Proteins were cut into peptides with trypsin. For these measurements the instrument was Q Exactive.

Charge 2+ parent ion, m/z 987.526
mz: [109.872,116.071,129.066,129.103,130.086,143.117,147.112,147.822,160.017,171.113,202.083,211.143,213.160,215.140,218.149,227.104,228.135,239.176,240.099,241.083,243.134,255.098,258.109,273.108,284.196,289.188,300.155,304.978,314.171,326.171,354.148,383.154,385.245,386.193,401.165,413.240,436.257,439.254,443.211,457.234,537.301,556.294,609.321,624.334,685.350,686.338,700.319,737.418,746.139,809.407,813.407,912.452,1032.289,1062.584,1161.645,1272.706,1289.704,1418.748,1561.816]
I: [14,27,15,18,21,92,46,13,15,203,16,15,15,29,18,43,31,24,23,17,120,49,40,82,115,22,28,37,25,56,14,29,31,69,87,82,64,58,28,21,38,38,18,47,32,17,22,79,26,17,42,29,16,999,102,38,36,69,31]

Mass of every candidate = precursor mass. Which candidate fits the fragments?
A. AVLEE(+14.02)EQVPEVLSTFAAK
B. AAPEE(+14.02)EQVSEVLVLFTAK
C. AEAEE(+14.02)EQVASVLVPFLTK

A. Series b and y, matched ions: 19 for A, 2 for B and 2 for C.

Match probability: 90%
Identified fragments: 147.112 = y1, 218.149 = y2, 289.188 = y3, 436.257 = y4, 537.301 = y5, 624.334 = y6, 737.418 = y7, 1062.584 = y10, 1161.645 = y11, 1289.704 = y12, 1418.748 = y13, 1561.816 = y14, 171.113 = b2, 284.196 = b3, 413.240 = b4, 556.294 = b5, 685.350 = b6, 813.407 = b7, 912.452 = b8, 129.103 = y1-H2O, 130.086 = y1-NH3, 1272.706 = y12-NH3, 143.117 = a2, 385.245 = a4, 213.160 = VL internal, 215.140 = LE-CO internal, 227.104 = PE internal, 228.135 = QV internal, 240.099 = EQ-H2O internal, 243.134 = LE internal, 255.098 = EE(+14.02)-H2O internal, 258.109 = EQ internal, 273.108 = EE(+14.02) internal, 326.171 = VPE internal, 383.154 = E(+14.02)EQ-H2O internal, 386.193 = LEE(+14.02) internal, 401.165 = E(+14.02)EQ internal, 439.254 = PEVL internal